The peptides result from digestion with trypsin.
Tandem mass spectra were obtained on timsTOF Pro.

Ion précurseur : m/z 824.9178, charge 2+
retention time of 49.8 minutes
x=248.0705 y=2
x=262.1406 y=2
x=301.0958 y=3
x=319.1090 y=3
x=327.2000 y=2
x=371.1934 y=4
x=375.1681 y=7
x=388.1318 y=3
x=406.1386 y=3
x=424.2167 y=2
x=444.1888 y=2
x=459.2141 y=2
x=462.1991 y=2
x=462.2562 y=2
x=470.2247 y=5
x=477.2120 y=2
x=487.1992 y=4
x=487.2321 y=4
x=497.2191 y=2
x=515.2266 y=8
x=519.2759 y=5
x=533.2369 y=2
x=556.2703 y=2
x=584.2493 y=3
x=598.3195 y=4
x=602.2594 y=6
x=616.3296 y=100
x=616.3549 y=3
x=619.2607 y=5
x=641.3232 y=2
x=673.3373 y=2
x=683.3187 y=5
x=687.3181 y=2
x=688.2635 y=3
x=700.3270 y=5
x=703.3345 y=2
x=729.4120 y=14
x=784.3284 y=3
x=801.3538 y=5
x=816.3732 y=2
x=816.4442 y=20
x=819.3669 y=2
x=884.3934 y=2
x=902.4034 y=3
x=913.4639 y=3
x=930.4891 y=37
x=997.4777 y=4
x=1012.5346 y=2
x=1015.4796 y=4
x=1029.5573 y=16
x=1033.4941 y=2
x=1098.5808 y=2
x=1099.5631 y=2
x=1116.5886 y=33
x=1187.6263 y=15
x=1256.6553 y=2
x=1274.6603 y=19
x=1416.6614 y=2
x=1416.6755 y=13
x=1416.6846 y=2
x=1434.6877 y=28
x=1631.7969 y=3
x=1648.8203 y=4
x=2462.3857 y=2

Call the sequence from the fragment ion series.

The neutral mass calculated from the precursor m/z 824.9178 and charge 2+ is 1647.821 Da.

y series, read from the C-terminus, starting from water plus a proton (19.018):
y2 262.1406: +243.1228 = a gap (could be D + K, or R + S, in either order)
y4 462.2562: +200.1156 = a gap (could be L/I + S, or T + V, in either order)
y5 519.2759: +57.0197 = G
y6 616.3296: +97.0537 = P
y7 729.4120: +113.0824 = L/I
y8 816.4442: +87.0322 = S
y9 930.4891: +114.0449 = N
y10 1029.5573: +99.0682 = V
y11 1116.5886: +87.0313 = S
y12 1187.6263: +71.0377 = A
y13 1274.6603: +87.0340 = S
y14 1434.6877: +160.0274 = C(+57.02)
Interval from the last y ion to the full peptide (MH+): 214.14 = a gap (could be L/I + T, in either order)

b-ion ladder, read starting at the N-terminus, from a single proton (1.007):
b 375.1681: +374.1608 = unidentified residues
b 462.1991: +87.0310 = S
b 533.2369: +71.0378 = A
b 1033.4941: +500.2572 = unidentified residues

From these steps alone: [214.14 Da]C(cam)SASVNSLPG[200.1156 Da][243.1228 Da]. L is written for L/I.

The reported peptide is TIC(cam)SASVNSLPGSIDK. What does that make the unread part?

214.14 = TI (calculated 214.132)
200.1156 = SI (calculated 200.116)
243.1228 = DK (calculated 243.122)
The whole peptide comes to 1647.814 Da, against 1647.821 measured.

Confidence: very strong
Explained peaks: 248.0705 -> int(C(cam)S); 262.1406 -> y2; 301.0958 -> int(C(cam)SA-18); 319.1090 -> int(C(cam)SA); 375.1681 -> b3; 406.1386 -> int(C(cam)SAS); 444.1888 -> b4-18; 462.1991 -> b4; 462.2562 -> y4; 470.2247 -> int(PGSID); 515.2266 -> b5-18; 519.2759 -> y5; 533.2369 -> b5; 598.3195 -> y6-18; 602.2594 -> b6-18; 616.3296 -> y6; 729.4120 -> y7; 816.4442 -> y8; 902.4034 -> b9-18; 913.4639 -> y9-17; 930.4891 -> y9; 1012.5346 -> y10-17; 1015.4796 -> b10-18; 1029.5573 -> y10; 1033.4941 -> b10; 1098.5808 -> y11-18; 1099.5631 -> y11-17; 1116.5886 -> y11; 1187.6263 -> y12; 1256.6553 -> y13-18; 1274.6603 -> y13; 1416.6755 -> y14-18; 1434.6877 -> y14; 1648.8203 -> prec